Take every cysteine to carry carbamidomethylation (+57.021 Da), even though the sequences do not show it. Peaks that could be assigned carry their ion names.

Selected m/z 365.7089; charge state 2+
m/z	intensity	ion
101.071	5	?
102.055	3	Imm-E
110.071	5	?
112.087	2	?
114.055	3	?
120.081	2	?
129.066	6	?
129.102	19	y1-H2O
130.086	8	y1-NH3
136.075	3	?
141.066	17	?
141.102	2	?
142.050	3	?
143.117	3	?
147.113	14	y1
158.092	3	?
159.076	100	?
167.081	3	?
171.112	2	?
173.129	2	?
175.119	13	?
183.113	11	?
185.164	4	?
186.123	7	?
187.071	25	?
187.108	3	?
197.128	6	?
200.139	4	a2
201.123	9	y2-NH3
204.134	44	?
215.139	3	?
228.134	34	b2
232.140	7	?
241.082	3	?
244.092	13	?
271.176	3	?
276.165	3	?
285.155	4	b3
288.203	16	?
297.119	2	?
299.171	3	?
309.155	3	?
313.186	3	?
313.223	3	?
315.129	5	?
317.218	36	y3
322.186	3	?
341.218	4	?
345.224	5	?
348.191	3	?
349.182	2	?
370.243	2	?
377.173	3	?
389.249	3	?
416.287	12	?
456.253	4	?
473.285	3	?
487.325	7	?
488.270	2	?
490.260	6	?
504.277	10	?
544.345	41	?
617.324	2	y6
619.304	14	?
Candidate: LNGEVAK - 0.60
Observed mass: 729.403 Da

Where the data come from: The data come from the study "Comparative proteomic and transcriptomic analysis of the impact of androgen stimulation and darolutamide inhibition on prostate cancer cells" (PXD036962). In terms of species, the sample is from Homo sapiens. Sample details: strain: VCaP; material: prostate cancer cell line. Proteolysis was carried out with trypsin. Note that the data were acquired on Q Exactive Plus with HCD fragmentation.